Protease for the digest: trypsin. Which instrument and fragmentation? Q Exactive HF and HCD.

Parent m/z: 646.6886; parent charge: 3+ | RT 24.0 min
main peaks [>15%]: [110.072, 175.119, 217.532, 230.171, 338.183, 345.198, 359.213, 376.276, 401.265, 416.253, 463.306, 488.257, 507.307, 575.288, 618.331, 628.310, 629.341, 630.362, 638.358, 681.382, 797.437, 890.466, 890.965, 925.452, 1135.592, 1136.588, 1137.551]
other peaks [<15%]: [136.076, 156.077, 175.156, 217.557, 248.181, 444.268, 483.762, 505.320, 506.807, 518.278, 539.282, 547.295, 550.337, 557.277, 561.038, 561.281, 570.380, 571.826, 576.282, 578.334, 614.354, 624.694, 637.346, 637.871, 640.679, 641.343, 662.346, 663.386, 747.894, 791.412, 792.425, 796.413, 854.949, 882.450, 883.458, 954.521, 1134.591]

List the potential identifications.
[+229.1629]-DVK[+229.1629]PDEDMSSK[+229.1629] - 99%

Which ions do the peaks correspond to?
y1 +K[+229.1629] (376.276), y2 +S (463.306), y3 +S (550.337), y4 +M (681.382), y5 +D (796.413), y6 +E (925.452), y8 +PD (1137.551), y9^2 +K[+229.1629] (747.894), y10^2 +V (797.437), b1 +[+229.1629]-D (345.198), b2 +V (444.268), b3^2 +K[+229.1629] (401.265), b5^2 +PD (507.307), b6^2 +E (571.826), b7^2 +D (629.341), p-18^3 (640.679), cleaved tag (230.171)

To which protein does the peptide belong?
Enhancer trap locus 4 (Etl4, A0A8I6GEH8), residues 424 to 434; number of other genes with the same peptide: 1.

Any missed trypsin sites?
None were missed.

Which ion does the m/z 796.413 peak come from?
Ion: y5. m/z: 796.413. Corresponds to the last 5 residues (DMSSK), charge 1+.